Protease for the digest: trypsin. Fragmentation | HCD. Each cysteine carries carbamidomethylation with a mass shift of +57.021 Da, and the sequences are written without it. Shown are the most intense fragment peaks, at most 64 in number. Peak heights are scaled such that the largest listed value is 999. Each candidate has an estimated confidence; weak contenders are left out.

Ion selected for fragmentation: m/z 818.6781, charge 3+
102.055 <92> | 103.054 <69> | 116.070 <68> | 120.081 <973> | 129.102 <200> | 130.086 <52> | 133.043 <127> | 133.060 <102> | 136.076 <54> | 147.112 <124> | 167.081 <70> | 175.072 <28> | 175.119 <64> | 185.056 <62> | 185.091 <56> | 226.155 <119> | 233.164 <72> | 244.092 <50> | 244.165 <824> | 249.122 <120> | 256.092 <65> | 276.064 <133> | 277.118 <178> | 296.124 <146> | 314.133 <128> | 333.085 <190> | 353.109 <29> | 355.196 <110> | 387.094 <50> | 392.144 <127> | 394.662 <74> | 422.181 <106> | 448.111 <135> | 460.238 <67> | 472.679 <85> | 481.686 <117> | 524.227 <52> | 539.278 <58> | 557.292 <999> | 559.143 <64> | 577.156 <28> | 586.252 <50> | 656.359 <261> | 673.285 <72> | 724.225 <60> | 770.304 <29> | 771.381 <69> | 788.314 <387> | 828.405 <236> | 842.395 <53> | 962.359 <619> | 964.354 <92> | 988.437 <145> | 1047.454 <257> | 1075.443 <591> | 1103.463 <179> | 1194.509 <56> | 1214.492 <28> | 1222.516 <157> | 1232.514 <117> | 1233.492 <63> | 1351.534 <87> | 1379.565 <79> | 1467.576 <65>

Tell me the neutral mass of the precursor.
(m/z − 1.00728) × 3 = 2453.012 Da.

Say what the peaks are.
102.055 → imm. E
120.081 → imm. F
129.102 → y1-H2O
130.086 → y1-NH3
133.043 → imm. C(cam)
147.112 → y1
167.081 → internal PS-H2O
185.091 → internal PS
226.155 → y2-H2O
244.165 → y2
249.122 → internal FE-CO
276.064 → internal DC
277.118 → internal FE
296.124 → internal PSE-H2O
314.133 → internal PSE
333.085 → internal DCG
355.196 → y3-H2O
392.144 → internal FED
448.111 → internal DCGD
460.238 → y4
472.679 → b8-H2O^2
481.686 → b8^2
539.278 → y5-H2O
557.292 → y5
656.359 → y6
771.381 → y7
828.405 → y8
962.359 → b8
988.437 → y9
1047.454 → a9
1075.443 → b9
1103.463 → y10
1194.509 → a10
1214.492 → y11-H2O
1222.516 → b10
1232.514 → y11
1379.565 → y12

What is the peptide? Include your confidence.
[+43.0058]-DSAQRDDMIFEDCGDVPSEPK
Estimated confidence: 99%

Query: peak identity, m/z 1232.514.
m/z 1232.514 is due to y11, that is, the last 11 residues (EDCGDVPSEPK), charge 1+.

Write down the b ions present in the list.
b8, b9 and b10.

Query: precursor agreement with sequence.
m/z calculated: 818.6776. Resulting error: +0.6 ppm.